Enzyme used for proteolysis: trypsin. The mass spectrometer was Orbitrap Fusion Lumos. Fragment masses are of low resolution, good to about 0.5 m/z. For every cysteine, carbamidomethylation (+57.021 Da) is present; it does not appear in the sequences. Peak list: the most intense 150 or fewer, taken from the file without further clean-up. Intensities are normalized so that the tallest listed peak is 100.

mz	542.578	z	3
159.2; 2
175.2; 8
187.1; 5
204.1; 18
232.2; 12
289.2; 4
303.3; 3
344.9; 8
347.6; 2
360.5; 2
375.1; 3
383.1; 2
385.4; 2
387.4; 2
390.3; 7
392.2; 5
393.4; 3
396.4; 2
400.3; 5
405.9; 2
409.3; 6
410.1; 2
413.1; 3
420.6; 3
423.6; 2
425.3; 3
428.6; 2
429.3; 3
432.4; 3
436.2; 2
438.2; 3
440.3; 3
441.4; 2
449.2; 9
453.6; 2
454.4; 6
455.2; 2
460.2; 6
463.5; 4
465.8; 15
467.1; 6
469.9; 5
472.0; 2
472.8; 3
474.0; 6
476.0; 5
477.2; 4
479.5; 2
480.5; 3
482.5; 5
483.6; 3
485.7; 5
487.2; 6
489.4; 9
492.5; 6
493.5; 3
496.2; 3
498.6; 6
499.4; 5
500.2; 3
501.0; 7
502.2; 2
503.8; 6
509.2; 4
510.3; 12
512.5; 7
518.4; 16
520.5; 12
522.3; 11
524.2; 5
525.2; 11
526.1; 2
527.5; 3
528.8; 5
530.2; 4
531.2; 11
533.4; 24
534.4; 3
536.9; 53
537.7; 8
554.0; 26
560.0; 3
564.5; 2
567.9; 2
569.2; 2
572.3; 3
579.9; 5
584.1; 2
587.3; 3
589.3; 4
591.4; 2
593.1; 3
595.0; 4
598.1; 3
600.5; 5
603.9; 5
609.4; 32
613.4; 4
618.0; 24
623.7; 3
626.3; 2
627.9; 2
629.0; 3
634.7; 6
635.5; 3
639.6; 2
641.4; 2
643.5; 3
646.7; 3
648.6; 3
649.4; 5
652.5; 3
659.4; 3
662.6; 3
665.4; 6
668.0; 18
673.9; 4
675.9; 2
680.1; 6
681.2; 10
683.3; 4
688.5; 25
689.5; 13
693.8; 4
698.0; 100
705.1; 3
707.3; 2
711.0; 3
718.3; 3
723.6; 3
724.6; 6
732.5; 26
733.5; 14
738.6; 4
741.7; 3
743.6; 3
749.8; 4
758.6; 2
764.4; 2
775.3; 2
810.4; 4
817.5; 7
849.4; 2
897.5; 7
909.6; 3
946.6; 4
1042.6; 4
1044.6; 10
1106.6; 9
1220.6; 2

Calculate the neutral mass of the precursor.
Taking the proton mass 1.00728 off the m/z and then multiplying by 3 gives 1624.712 Da.

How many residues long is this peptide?
Peptide length = 13 residues.

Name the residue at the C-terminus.
Arginine, written R.

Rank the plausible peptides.
1) CACQCEEGIKSKR (0.99)

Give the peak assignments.
175.2 = y1, 303.3 = y2, 390.3 = y3, 518.4 = y4, 688.5 = y6, 344.9 = y6^2, 817.5 = y7, 946.6 = y8, 1106.6 = y9, 554.0 = y9^2, 618.0 = y10^2, 698.0 = y11^2, 232.2 = b2, 392.2 = b3, 204.1 = a2, 489.4 = b8-18^2 or y12^3, 536.9 = p-18^3, 689.5 = y6 13C

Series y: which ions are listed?
y1, y2, y3, y4, y6, y7, y8, y9, y10 and y11.

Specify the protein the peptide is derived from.
Integrin beta (ITGB8, A0A6J0SKP1), residues 470 to 482.

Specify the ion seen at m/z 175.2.
Identity of m/z 175.2: y1 - the last residue (R), charge 1+.

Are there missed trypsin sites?
2 (after K10 and K12).